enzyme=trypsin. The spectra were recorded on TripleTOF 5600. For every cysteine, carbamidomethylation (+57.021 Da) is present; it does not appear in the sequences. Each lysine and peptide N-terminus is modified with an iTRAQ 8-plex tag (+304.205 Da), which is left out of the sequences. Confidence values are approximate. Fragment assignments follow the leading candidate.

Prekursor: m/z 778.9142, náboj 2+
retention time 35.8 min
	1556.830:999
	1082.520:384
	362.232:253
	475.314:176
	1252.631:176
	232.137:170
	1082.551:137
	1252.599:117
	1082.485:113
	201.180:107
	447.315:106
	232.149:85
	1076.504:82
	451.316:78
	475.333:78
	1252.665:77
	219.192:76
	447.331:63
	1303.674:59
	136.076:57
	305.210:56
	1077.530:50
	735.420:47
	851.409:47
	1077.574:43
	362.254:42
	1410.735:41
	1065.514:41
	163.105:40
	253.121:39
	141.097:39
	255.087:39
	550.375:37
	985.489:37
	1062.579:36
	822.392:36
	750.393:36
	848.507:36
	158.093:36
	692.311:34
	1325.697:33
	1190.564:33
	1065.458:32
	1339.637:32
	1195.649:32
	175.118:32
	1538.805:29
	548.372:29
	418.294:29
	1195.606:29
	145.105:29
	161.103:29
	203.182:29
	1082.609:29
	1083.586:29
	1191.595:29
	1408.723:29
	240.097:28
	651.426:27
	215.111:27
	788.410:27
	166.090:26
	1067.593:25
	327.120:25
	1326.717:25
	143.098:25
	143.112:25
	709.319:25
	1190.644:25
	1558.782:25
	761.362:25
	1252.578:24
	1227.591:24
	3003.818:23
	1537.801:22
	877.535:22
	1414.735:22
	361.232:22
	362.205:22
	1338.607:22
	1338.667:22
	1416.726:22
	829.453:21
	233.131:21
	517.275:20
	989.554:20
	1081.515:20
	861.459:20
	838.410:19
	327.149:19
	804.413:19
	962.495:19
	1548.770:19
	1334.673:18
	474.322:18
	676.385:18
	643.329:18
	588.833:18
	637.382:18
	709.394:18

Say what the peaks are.
136.076 → imm(Y)
158.093 → y1-17
175.118 → y1
215.111 → y2-17
232.137 → y2
305.210 → cleaved tag
362.232 → b1
447.315 → a2
475.314 → b2
709.319 → y6
735.420 → b4
822.392 → y7
848.507 → b5
1082.520 → y9
1195.606 → y10
1325.697 → b9
1556.830 → parent

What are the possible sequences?
GIPYLNTFDGR - very strong

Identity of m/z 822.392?
Peak at m/z 822.392, assigned y7: the last 7 residues (LNTFDGR), charge 1+.